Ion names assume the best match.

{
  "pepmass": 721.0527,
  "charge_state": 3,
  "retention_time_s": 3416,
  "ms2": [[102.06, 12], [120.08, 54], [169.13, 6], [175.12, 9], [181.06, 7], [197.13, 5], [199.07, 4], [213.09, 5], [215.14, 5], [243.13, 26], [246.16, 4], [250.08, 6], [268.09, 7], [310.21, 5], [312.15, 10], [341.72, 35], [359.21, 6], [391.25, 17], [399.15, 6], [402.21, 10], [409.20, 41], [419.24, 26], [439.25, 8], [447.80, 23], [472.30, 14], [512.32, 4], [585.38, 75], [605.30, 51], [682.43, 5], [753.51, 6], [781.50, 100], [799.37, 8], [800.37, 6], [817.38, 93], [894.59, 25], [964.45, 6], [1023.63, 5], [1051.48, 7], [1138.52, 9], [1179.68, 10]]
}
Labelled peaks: 102.06 = imm(E), 120.08 = imm(F), 169.13 = int(PV-CO), 175.12 = y1, 197.13 = int(PV), 213.09 = int(PN[+0.9840]), 215.14 = int(LE-CO), 243.13 = int(LE), 310.21 = int(LPV), 359.21 = b1, 399.15 = int(PN[+0.9840]GE), 402.21 = y3-NH3, 409.20 = y7²⁺, 419.24 = y3, 439.25 = int(PVLE), 472.30 = b2, 585.38 = b3, 605.30 = y5, 682.43 = b4, 753.51 = a5, 781.50 = b5, 799.37 = y7-H2O, 817.38 = y7, 894.59 = b6, 964.45 = y8, 1023.63 = b7, 1051.48 = y9, 1138.52 = y10, 1179.68 = b9-H2O
Sequences that fit:
* [+229.1629]-ELLPVLESSFPN[+0.9840]GEPFR - 98%
Modifications: a TMT 6/10/11-plex tag on the N-terminus and deamidation on N12 | Bond coverage: 13 of 16 | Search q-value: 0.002 | Protein: Formate dehydrogenase accessory protein FdhE (fdhE, A0A6P1ZDB5) | Residues: 89-105 | Species: Oceanidesulfovibrio marinus

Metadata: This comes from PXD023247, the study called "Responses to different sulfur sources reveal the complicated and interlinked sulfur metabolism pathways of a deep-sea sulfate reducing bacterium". Biological source: Oceanidesulfovibrio marinus. The sample: run type: fraction series; strain: CS1; material: cells. The protease used was trypsin. The instrument was Q Exactive Plus, and the fragmentation method was HCD.